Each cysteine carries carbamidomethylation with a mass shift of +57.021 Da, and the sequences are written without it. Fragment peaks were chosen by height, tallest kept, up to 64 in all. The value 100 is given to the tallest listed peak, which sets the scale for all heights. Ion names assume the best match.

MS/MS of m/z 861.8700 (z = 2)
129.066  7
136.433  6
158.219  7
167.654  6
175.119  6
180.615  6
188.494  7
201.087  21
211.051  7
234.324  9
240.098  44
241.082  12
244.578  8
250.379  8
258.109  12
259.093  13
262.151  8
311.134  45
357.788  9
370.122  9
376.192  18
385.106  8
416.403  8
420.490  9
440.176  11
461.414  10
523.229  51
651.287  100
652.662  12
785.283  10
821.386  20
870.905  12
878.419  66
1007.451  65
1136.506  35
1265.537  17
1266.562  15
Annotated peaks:
| m/z | ion |
|---|---|
| 651.29 | y5 |
| 878.42 | y8 |
| 1007.45 | y9 |
| 523.23 | y4 |
| 311.13 | b3-H2O |
| 240.10 | b2-H2O |
| 1136.51 | y10 |
| 201.09 | AE internal |
| 821.39 | y7 |
| 376.19 | y3 |
| 1265.54 | y11 |
| 259.09 | EE internal |
| 258.11 | b2 |
| 241.08 | b2-NH3 |
| 440.18 | b4-H2O |
| 262.15 | y2 |
| 175.12 | y1 |
Peptide call: EQAEEEEGGIQM(+15.99)NSR
Confidence: firm
Other possibilities: none
Mods: oxidation on M12 | Theoretical neutral mass: 1721.7163 Da | Mass error: +5.3 ppm | Share of listed intensity explained: 76% | Bond coverage: 11 of 14 | Precursor neutral mass: 1721.725 Da

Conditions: In terms of species, the sample is from Homo sapiens. Tandem mass spectra were obtained by HCD.